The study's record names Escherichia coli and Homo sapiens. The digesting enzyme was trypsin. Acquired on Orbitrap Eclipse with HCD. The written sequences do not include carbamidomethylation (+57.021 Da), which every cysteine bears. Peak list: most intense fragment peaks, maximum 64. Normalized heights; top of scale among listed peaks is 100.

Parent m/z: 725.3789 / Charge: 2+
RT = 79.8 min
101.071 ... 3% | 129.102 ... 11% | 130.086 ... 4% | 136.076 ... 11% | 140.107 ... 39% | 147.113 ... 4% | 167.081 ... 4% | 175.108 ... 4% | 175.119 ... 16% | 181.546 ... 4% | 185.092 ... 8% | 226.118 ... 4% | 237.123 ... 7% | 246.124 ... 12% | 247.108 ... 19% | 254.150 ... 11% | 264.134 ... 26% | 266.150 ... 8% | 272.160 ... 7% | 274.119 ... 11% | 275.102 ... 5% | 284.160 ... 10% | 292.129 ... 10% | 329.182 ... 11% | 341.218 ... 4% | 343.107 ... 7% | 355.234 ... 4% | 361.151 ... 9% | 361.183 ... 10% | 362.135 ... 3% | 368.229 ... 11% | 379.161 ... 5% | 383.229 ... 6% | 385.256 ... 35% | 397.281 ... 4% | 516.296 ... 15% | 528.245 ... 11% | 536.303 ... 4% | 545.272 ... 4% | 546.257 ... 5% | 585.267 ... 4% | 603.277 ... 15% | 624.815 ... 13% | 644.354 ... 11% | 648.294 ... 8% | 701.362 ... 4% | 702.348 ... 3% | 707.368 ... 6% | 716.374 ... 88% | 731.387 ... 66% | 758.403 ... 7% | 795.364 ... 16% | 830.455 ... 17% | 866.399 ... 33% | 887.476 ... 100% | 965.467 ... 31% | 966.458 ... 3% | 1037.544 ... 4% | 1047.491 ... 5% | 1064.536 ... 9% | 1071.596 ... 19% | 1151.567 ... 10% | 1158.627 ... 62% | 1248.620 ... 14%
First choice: QYSK(+56.03)GVSQMPLR (confidence 90%)
Elemental formula: C63H104N18O19S
Matched intensity: 64%
Backbone bonds with an ion: 9 of 11
Protein: Bifunctional purine biosynthesis protein ATIC (ATIC, P31939)
Residues: 196-207
Species: Homo sapiens
Neutral mass: 1448.743 Da
Marked peaks: 175.12 is y1; 385.26 is y3; 516.30 is y4; 644.35 is y5; 731.39 is y6; 830.46 is y7; 887.48 is y8; 1071.60 is y9; 536.30 is y9²⁺; 1158.63 is y10; 292.13 is b2; 379.16 is b3; 368.23 is y3-NH3; 274.12 is b2-H2O; 275.10 is b2-NH3; 361.15 is b3-H2O; 362.14 is b3-NH3; 545.27 is b4-H2O; 546.26 is b4-NH3; 603.28 is b5-NH3; 701.36 is b6-H2O; 702.35 is b6-NH3; 1047.49 is b9-H2O; 101.07 is a1; 264.13 is a2; 716.37 is parent-H2O²⁺; 254.15 is internal SK(+56.03)-H2O; 272.16 is internal SK(+56.03); 329.18 is internal SK(+56.03)G; 341.22 is internal K(+56.03)GV; 136.08 is immonium Y